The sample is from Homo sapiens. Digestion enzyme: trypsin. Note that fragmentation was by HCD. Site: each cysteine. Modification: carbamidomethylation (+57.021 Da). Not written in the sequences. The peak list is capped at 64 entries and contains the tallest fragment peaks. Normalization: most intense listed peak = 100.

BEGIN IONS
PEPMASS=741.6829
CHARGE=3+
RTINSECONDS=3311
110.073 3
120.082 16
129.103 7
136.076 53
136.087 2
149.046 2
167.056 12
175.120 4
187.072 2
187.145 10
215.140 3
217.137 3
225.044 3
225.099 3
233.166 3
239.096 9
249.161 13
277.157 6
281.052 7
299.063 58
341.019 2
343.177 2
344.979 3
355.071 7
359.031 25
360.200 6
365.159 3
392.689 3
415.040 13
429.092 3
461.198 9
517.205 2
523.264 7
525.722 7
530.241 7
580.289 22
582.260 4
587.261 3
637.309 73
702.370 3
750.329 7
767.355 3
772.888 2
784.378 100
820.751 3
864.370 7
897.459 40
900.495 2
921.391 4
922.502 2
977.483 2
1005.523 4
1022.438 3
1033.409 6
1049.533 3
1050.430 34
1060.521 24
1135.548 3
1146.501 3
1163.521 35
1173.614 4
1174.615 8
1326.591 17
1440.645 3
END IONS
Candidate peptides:
1. SHSAFGYNGELYIFGGYNAR (99%)
Modified residues: none
Theoretical neutral mass: 2222.0181 Da
Error: +3.9 ppm
Cleavages seen: 15 of 19
Source protein: Kelch domain-containing protein 3 (KLHDC3, Q9BQ90)
Organism: Homo sapiens
Measured neutral mass: 2222.027 Da
Order taken from the database: S1-H2, S3-F5, N18-A19
Explained peaks:
175.12  y1
360.20  y3
523.26  y4
580.29  y5
637.31  y6
784.38  y7
392.69  y7(2+)
897.46  y8
1060.52  y9
1173.61  y10
225.10  b2
530.24  b5
587.26  b6
750.33  b7
864.37  b8
921.39  b9
461.20  b9(2+)
1050.43  b10
525.72  b10(2+)
1163.52  b11
582.26  b11(2+)
1326.59  b12
343.18  y3-17
767.36  y7-17
365.16  b4-18
1033.41  b10-17
517.21  b10-17(2+)
1146.50  b11-17
1022.44  a10
187.07  internal GE
249.16  internal LY-28
277.16  internal LY
110.07  Imm-H
120.08  Imm-F
136.08  Imm-Y